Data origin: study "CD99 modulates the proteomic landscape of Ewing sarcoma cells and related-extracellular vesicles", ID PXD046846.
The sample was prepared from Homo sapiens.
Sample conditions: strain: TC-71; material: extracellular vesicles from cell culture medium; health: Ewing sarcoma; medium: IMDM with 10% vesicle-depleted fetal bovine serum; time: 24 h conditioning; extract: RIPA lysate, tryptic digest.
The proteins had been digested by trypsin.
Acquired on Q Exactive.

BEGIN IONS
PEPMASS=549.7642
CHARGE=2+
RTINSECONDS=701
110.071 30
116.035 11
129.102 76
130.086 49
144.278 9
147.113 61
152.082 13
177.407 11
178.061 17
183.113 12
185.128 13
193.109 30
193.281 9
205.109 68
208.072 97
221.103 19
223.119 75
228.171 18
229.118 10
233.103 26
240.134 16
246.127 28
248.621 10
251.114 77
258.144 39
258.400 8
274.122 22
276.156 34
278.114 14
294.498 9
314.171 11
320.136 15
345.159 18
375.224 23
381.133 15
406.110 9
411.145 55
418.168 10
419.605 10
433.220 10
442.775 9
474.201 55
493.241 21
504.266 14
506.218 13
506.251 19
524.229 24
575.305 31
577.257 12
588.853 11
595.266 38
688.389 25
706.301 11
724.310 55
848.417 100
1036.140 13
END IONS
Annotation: 147.113 y1 +K; 276.156 y2 +E; 375.224 y3 +V; 504.266 y4 +E; 575.305 y5 +A; 688.389 y6 +I; 848.417 y7 +C(cam); 493.241 y8^2 +H; 251.114 b2 +(+26)-SH; 411.145 b3 +C(cam); 524.229 b4 +I; 595.266 b5 +A; 724.310 b6 +E; 129.102 y1-H2O; 130.086 y1-NH3; 258.144 y2-H2O; 233.103 b2-H2O; 506.218 b4-H2O; 577.257 b5-H2O; 706.301 b6-H2O; 223.119 a2; 185.128 internal-IA; 229.118 internal-EV; 246.127 internal-C(cam)I-CO; 274.122 internal-C(cam)I; 314.171 internal-IAE; 345.159 internal-C(cam)IA; 474.201 internal-C(cam)IAE; 110.071 imm H
Call: (+26)-SHC(cam)IAEVEK (0.90)
Calculated monoisotopic mass: 1097.5175 Da
Precursor error: -3.4 ppm
Intensity explained: 68%
Backbone bonds with an ion: 8 of 8
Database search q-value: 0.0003
Organism: Bos taurus
Order not fixed by the main ion series: none